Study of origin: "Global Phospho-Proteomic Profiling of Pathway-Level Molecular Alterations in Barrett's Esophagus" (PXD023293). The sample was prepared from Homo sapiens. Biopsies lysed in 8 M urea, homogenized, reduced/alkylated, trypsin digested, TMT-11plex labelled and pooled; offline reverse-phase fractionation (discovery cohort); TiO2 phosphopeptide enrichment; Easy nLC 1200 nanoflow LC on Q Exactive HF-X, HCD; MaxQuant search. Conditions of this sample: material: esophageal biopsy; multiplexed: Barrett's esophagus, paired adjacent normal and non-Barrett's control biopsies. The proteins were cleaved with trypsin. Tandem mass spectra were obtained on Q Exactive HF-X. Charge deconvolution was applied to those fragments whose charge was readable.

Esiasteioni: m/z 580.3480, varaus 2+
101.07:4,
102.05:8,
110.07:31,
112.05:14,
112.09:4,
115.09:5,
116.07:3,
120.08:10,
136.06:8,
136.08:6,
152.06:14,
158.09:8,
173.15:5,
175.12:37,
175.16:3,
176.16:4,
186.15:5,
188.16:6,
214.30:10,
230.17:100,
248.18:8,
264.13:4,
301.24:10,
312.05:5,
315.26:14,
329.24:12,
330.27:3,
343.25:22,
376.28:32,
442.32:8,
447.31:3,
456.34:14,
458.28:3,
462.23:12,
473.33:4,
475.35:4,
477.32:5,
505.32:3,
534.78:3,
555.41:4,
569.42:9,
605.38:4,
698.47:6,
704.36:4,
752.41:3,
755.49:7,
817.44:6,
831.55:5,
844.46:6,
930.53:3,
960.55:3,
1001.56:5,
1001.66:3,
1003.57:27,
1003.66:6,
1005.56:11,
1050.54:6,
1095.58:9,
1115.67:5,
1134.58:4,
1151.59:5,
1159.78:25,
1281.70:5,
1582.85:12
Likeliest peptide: (tmt)-IILEGTER
Match probability: 0.98
Mods: a TMT 6/10/11-plex tag on the N-terminus; Chemical formula: C48[13C]4H91N12[15N]O16; Monoisotopic mass: 1158.6811 Da; Precursor mass error: +0.3 ppm; Explained intensity: 39%; Bond coverage: 6 of 7; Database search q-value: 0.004; Species: Homo sapiens; Order taken from the database: T6-E7
Marked peaks: immonium E at 102.05, immonium R-17 at 112.09, y1-17 at 158.09, y1 at 175.12, cleaved tag at 230.17, a1 at 315.26, b1 at 343.25, b2 at 456.34, y4 at 462.23, b3 at 569.42, b4 at 698.47, y6 at 704.36, b5 at 755.49, y7 at 817.44